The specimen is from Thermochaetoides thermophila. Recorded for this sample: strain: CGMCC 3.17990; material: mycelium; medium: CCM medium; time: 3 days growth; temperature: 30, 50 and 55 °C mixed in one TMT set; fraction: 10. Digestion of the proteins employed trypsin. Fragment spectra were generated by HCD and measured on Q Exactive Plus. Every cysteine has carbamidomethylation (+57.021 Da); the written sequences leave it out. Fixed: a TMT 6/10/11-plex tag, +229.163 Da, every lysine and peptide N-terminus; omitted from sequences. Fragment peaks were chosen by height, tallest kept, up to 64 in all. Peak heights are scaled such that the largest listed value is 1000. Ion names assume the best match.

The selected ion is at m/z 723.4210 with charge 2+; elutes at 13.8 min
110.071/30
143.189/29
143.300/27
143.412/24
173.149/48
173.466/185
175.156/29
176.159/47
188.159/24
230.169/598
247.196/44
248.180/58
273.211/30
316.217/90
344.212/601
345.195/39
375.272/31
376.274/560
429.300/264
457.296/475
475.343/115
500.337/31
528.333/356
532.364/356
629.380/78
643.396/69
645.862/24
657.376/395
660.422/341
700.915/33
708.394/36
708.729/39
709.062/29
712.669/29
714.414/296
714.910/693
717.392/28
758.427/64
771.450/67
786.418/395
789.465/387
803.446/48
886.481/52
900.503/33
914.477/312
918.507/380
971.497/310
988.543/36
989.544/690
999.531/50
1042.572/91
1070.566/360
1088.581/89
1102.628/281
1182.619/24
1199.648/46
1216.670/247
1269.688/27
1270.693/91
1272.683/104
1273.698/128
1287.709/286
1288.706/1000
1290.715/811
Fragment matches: 230.169 (cleaved tag); 316.217 (a1); 344.212 (b1); 376.274 (y1); 429.300 (a2); 457.296 (b2); 475.343 (y2); 500.337 (a3); 528.333 (b3); 532.364 (y3); 629.380 (a4); 643.396 (y4-NH3); 657.376 (b4); 660.422 (y4); 714.414 (parent-H2O(2+)); 714.910 (parent-NH3(2+)); 758.427 (a5); 771.450 (y5-H2O); 786.418 (b5); 789.465 (y5); 886.481 (a6); 900.503 (y6-H2O); 914.477 (b6); 918.507 (y6); 971.497 (b7); 989.544 (y7); 1042.572 (a8); 1070.566 (b8); 1102.628 (y8)
First choice: NIAEEQGVK (99%)
Theoretical neutral mass: 1444.8291 Da
Precursor mass error: -1.2 ppm
Matched intensity: 69%
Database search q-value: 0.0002
Taxon: Chaetomium thermophilum
Observed mass: 1444.827 Da
Residues whose order the peaks leave open: none